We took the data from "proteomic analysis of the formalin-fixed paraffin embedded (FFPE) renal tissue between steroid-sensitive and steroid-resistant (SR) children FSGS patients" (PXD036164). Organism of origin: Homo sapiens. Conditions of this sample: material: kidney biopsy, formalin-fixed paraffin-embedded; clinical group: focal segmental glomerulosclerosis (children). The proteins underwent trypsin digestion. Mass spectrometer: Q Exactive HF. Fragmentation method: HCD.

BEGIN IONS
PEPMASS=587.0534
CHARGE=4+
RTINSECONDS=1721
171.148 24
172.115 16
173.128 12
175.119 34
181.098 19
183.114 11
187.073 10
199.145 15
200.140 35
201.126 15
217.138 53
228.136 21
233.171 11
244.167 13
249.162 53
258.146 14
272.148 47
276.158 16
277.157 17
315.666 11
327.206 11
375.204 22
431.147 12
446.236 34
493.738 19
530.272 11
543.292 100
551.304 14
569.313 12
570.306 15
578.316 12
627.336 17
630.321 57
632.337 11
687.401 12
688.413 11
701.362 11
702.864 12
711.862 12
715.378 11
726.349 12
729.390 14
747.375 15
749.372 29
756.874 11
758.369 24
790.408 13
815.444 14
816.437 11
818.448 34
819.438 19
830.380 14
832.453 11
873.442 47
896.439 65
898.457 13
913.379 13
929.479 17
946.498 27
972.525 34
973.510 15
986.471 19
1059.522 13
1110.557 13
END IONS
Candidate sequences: {"VVQPMFNH(cam)SIFTSAVSPAAER": "low, 60%", "VVQPM(cam)FNHSIFTSAVSPAAER": "very low, 10%"}
These differ only in where the modification sits.
Assigned peaks (first sequence): 171.148 is a2 | 175.119 is y1 | 199.145 is b2 | 258.146 is int. SAV | 272.148 is y5++ | 315.666 is y6++ | 327.206 is b3 | 375.204 is y3 | 446.236 is y4 | 543.292 is y5 | 630.321 is y6 | 729.390 is y7 | 749.372 is y20+++ | 756.874 is y14-NH3++